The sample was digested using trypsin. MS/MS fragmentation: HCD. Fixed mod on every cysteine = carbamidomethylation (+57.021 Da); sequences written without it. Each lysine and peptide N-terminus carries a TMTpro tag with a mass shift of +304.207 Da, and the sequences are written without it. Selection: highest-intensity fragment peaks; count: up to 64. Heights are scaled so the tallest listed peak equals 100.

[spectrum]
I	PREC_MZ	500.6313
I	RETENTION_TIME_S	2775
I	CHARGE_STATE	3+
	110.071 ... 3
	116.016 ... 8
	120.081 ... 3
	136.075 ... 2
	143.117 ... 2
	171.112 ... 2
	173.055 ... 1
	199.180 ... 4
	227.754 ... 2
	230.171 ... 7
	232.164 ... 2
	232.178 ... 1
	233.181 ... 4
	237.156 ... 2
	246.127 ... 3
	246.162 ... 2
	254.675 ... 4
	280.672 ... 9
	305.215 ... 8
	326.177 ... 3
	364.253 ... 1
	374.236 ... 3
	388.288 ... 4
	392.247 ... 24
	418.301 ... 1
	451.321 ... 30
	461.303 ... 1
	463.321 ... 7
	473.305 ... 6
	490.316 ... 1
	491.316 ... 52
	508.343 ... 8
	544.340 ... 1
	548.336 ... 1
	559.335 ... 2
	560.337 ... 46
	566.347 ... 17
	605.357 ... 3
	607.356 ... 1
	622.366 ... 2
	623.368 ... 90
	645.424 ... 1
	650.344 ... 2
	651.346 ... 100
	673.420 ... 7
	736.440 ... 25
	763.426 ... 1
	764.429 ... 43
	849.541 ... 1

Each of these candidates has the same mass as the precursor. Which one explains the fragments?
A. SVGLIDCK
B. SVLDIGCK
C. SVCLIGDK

C: SVCLIGDK. Match counts for b and y ions: 4 for A, 3 for B and 8 for C.

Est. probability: 99%
Ion assignments: int. IG-CO 143.117 | int. IG 171.112 | int. GD 173.055 | tag ion 305.215 | a1 364.253 | b1 392.247 | y1 451.321 | a2 463.321 | b2-H2O 473.305 | b2 491.316 | y2-H2O 548.336 | y2 566.347 | y3-H2O 605.357 | y3 623.368 | b3 651.346 | a4 736.440 | b4 764.429 | y5 849.541